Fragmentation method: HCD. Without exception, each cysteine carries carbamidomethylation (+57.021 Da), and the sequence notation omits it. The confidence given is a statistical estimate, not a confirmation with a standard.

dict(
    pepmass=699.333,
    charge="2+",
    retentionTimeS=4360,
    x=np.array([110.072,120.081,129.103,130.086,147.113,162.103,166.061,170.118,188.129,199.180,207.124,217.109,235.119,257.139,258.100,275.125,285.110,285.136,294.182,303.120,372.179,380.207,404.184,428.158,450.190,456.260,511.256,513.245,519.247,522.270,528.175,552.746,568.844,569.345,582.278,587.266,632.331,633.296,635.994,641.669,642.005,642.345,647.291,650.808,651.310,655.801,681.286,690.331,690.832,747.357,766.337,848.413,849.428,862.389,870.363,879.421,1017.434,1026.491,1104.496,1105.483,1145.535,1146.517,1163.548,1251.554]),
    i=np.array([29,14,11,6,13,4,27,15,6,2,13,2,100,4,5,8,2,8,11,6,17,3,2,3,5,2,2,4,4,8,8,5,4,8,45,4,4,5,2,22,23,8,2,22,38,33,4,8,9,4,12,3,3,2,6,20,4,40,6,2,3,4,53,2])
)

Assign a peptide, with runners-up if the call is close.
PHHFLDEGGNFK
Confidence in the match: 99%

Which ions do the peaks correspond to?
235.119 -> b2, 1163.548 -> y10, 582.278 -> y10^2+, 1026.491 -> y9, 651.310 -> y6, 110.072 -> immonium H, 650.808 -> y11^2+, 879.421 -> y8, 372.179 -> b3, 120.081 -> immonium F, 207.124 -> a2, 147.113 -> y1, 766.337 -> y7, 129.103 -> y1-H2O, 294.182 -> y2, 690.832 -> precursor-H2O^2+ isotope, 522.270 -> y5, 285.136 -> internal-HF, 690.331 -> precursor-H2O^2+, 275.125 -> internal-HH, 1104.496 -> b10, 130.086 -> y1-NH3, 552.746 -> b10^2+, 633.296 -> y6-H2O, 1146.517 -> y10-NH3, 513.245 -> internal-HFLD, 747.357 -> b6, 257.139 -> internal-HF-CO, 519.247 -> b4, 632.331 -> b5, 1145.535 -> y10-H2O, 1251.554 -> b11, 862.389 -> y8-NH3, 217.109 -> b2-H2O

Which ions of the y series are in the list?
y1, y2, y5, y6, y7, y8, y9, y10 and y11.

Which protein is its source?
Cytochrome P450 2C9 (CYP2C9, P11712), residues 409 to 420.

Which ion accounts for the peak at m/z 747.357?
The identity of the m/z 747.357 peak is b6: the first 6 residues (PHHFLD), charge 1+.

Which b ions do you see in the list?
b2, b3, b4, b5, b6, b10 and b11.